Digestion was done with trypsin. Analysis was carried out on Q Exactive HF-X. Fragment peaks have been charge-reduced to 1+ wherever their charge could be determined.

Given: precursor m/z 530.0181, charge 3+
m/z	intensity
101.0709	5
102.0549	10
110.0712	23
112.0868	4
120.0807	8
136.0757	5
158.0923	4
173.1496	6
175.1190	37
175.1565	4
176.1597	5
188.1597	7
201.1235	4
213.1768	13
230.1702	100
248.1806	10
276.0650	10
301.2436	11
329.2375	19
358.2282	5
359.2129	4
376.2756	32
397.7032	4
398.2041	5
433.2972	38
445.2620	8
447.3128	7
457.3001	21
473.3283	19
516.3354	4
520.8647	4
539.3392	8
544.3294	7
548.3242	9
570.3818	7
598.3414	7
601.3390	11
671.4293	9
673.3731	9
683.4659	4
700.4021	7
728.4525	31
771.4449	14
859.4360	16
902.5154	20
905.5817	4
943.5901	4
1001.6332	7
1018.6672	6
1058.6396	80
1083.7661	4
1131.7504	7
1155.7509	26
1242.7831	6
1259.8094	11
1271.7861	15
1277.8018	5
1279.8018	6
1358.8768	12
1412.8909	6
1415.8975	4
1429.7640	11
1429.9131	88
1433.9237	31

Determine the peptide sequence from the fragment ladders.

In neutral form, the 3+ precursor at m/z 530.0181 has a mass of 1587.032 Da.

y series, C-terminal residue first, counted from water plus a proton (19.018):
y1 376.2756: +357.2578 = K(+229.16)
y2 433.2972: +57.0216 = G
y3 548.3242: +115.0270 = a gap consistent with D
y4 905.5817: +357.2575 = K(+229.16)
y5 1018.6672: +113.0855 = L/I
y6 1131.7504: +113.0832 = L/I
y7 1259.8094: +128.0590 = Q
Remainder from the last y ion to MH+: 328.23 = V with the terminal +229.16

b ladder (N-terminus first), start = proton (1.007):
b1 329.2375: +328.2302 = V with the terminal +229.16
b2 457.3001: +128.0626 = Q
b3 570.3818: +113.0817 = L/I
b4 683.4659: +113.0841 = L/I
b6 1155.7509: +472.2850 = possibly D + K(+229.16)
MH+ less water exceeds the last b ion by 414.28, corresponding to possibly G + K(+229.16)

Combined: [TMT6plex]-VQLLK[TMT6plex][115.0270 Da]GK[TMT6plex]. These steps give only the mass of each gap. Mass does not tell L from I, so L stands for either.

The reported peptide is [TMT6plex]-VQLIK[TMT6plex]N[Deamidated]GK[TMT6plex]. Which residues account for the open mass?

115.0270 = N[Deamidated] (calculated 115.027)
Peptide mass: 1587.033 Da (calculated).

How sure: 0.99
Fragment assignments: 101.0709 imm(Q); 230.1702 whole tag; 301.2436 a1; 329.2375 b1; 376.2756 y1; 433.2972 y2; 457.3001 b2; 520.8647 b5(2+); 548.3242 y3; 570.3818 b3; 683.4659 b4; 905.5817 y4; 1001.6332 y5-17; 1018.6672 y5; 1131.7504 y6; 1155.7509 b6; 1242.7831 y7-17; 1259.8094 y7